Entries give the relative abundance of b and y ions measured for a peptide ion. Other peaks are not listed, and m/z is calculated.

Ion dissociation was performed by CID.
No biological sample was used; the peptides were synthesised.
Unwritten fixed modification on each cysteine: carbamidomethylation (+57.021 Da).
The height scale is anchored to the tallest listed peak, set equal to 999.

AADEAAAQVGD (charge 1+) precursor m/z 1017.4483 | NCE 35
```text
418.1932 ... 10 y4
458.1881 ... 10 b5
489.2303 ... 20 y5
529.2253 ... 50 b6
560.2675 ... 10 y6
600.2624 ... 110 b7
631.3046 ... 20 y7
728.3210 ... 270 b8
827.3893 ... 999 b9
875.3741 ... 10 y9
884.4108 ... 190 b10
```

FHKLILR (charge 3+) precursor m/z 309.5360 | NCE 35
```text
175.1190 ... 100 y1
201.1472 ... 70 y3^2+
207.1184 ... 40 b3^2+
257.6892 ... 90 y4^2+
263.6605 ... 200 b4^2+
285.1346 ... 250 b2
288.2030 ... 819 y2
320.2025 ... 100 b5^2+
321.7367 ... 160 y5^2+
390.2661 ... 999 y6^2+
401.2871 ... 320 y3
413.2296 ... 90 b3
514.3712 ... 110 y4
526.3137 ... 100 b4
```

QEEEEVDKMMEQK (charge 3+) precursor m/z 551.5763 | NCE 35
```text
258.1085 ... 214 b2
275.1714 ... 285 y2
333.6511 ... 71 y5^2+
397.6986 ... 357 y6^2+
404.2140 ... 143 y3
455.2121 ... 571 y7^2+
504.7463 ... 500 y8^2+
516.1936 ... 214 b4
535.2545 ... 428 y4
569.2676 ... 785 y9^2+
625.2574 ... 143 b10^2+
633.7889 ... 928 y10^2+
666.2949 ... 214 y5
689.7787 ... 357 b11^2+
698.3102 ... 999 y11^2+
753.8080 ... 143 b12^2+
762.8315 ... 143 y12^2+
```

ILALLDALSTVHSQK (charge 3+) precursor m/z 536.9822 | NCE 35
```text
227.1754 ... 60 b2
298.2125 ... 20 b3
599.8250 ... 40 y11^2+
656.3670 ... 50 y12^2+
691.8856 ... 999 y13^2+
748.4276 ... 100 y14^2+
```

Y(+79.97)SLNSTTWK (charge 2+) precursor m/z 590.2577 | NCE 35
```text
331.0690 ... 300 b2
333.1921 ... 250 y2
425.2269 ... 40 y7^2+
434.2398 ... 290 y3
444.1530 ... 120 b3
535.2875 ... 340 y4
558.1960 ... 410 b4
622.3195 ... 829 y5
645.2280 ... 120 b5
736.3624 ... 999 y6
746.2756 ... 50 b6
847.3234 ... 70 b7
849.4465 ... 659 y7
936.4785 ... 100 y8
1033.4027 ... 130 b8
```

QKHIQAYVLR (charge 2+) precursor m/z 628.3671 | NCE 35
```text
500.2903 ... 999 y8^2+
550.3348 ... 111 y4
564.3378 ... 222 y9^2+
621.3719 ... 333 y5
749.4304 ... 333 y6
862.5145 ... 333 y7
999.5734 ... 777 y8
```

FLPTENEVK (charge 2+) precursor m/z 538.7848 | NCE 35
```text
261.1598 ... 190 b2
408.7085 ... 999 y7^2+
719.3570 ... 10 y6
816.4098 ... 659 y7
```